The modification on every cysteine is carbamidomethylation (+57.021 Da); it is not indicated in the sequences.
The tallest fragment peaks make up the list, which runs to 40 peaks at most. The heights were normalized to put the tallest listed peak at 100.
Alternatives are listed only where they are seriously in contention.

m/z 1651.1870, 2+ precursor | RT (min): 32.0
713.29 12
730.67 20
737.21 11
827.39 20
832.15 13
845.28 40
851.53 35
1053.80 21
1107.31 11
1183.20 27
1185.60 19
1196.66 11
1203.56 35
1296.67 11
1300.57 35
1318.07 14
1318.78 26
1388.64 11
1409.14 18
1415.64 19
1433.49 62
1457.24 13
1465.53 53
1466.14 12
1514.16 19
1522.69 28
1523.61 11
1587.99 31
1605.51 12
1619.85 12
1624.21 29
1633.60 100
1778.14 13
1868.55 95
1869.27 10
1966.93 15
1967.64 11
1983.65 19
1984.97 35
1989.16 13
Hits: {"KKDKDDDGGEDDDANCNLICGDEYGPETR": "90%"}
Formula: C130H201N39O58S2
Intensity explained: 47%
Cleavages seen: 9 of 28
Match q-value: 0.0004
Protein match: ATP-dependent RNA helicase A (DHX9, Q08211)
Species: Homo sapiens
Measured neutral mass: 3300.359 Da
Peaks accounted for: {"b6-NH3": 713.29, "b7-H2O": 827.39, "b7": 845.28, "y7": 851.53, "y19²⁺": 1107.31, "y10": 1183.20, "b11": 1203.56, "y11": 1296.67, "b12-H2O": 1300.57, "b13-H2O": 1415.64, "b13": 1433.49, "y26²⁺": 1465.53, "y16": 1868.55, "y17": 1983.65}

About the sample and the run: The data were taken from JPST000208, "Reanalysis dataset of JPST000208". Species of origin: Homo sapiens. The peptides result from digestion with trypsin. Data were collected on LTQ Orbitrap Velos. The fragment scans are low resolution (about ±0.5 m/z).